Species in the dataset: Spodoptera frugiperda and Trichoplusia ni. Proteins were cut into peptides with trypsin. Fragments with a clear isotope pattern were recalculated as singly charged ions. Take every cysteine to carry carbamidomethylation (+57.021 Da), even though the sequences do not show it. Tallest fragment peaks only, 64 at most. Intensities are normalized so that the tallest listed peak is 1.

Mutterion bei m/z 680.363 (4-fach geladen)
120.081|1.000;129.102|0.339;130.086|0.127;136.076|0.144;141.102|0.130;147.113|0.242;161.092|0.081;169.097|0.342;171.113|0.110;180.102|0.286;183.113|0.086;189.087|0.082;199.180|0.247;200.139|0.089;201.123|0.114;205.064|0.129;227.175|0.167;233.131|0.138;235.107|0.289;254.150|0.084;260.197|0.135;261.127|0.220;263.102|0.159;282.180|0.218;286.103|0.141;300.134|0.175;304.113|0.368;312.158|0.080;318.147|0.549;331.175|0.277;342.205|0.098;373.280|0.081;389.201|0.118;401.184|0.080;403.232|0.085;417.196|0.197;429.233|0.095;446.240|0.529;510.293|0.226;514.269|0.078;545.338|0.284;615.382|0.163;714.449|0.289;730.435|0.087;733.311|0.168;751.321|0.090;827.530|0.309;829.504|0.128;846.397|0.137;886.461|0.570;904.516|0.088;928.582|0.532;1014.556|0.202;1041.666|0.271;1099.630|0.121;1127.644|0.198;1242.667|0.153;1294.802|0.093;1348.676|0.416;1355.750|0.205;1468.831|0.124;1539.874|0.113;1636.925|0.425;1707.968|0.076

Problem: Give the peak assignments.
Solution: 120.081 immonium F, 129.102 y1-18, 130.086 y1-17, 136.076 immonium Y, 147.113 y1, 200.139 a2, 282.180 int. PAI, 510.293 int. PAILD, 545.338 y4, 733.311 b7-18, 751.321 b7, 846.397 b8-18, 886.461 y7, 1014.556 y8, 1127.644 y9, 1242.667 y10, 1355.750 y11, 1468.831 y12, 1539.874 y13, 1636.925 y14, 1707.968 y15

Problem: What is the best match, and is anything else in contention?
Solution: QVYDSGTIFAPAILDIKPEDLREK - secure, 99%

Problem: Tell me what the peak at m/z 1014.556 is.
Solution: m/z 1014.556 is y8: the last 8 residues (KPEDLREK), charge 1+.

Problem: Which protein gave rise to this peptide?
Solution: 60S acidic ribosomal protein P0 (LOC118262435, Q8WQJ2, Spodoptera frugiperda), residues 191 to 214; the same sequence is also encoded elsewhere (other genes: 1).